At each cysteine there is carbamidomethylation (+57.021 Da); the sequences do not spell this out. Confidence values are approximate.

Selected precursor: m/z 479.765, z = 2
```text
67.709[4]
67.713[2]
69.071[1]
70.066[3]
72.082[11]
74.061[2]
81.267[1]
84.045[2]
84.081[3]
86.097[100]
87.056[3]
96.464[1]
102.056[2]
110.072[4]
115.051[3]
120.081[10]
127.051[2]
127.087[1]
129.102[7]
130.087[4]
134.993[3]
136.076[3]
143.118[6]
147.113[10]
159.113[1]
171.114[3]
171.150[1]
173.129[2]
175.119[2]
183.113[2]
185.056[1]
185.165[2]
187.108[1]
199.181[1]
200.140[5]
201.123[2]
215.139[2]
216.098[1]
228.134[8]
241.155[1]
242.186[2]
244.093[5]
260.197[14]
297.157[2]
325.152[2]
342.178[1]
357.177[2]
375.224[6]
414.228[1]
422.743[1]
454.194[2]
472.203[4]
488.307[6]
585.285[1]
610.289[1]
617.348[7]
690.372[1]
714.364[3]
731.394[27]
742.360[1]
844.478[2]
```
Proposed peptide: GGINEIDIK, probability 99%
Mods: none; Matched intensity: 77%; Bonds covered: 7 of 8; Species: Pristionchus pacificus
Explained peaks: {"immonium E-H2O": 84.045, "immonium K-NH3": 84.081, "immonium L/I": 86.097, "a2+": 87.056, "immonium E": 102.056, "b2+": 115.051, "y1-H2O+": 129.102, "y1-NH3+": 130.087, "internal GI-CO": 143.118, "y1+": 147.113, "internal GI": 171.114, "a3+": 200.140, "internal NE-CO": 216.098, "b3+": 228.134, "y2-H2O+": 242.186, "internal NE": 244.093, "y2+": 260.197, "b4-NH3+": 325.152, "b4+": 342.178, "internal INE": 357.177, "y3+": 375.224, "y7-NH3++": 414.228, "y7++": 422.743, "b5-NH3+": 454.194, "internal NEID": 472.203, "y4+": 488.307, "y5+": 617.348, "y6-NH3+": 714.364, "y6+": 731.394, "y7+": 844.478}

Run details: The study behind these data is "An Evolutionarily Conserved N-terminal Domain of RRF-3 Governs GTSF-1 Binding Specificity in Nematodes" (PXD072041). Species in the dataset: Caenorhabditis briggsae and Pristionchus pacificus. Sample details: material: whole animals (gravid adults); genotype: wild type; treatment: IgG control (rabbit IgG); time: adult; extract: immunoprecipitation. The sample was digested using trypsin. Mass spectrometer: Q Exactive Plus. Fragmentation method: HCD.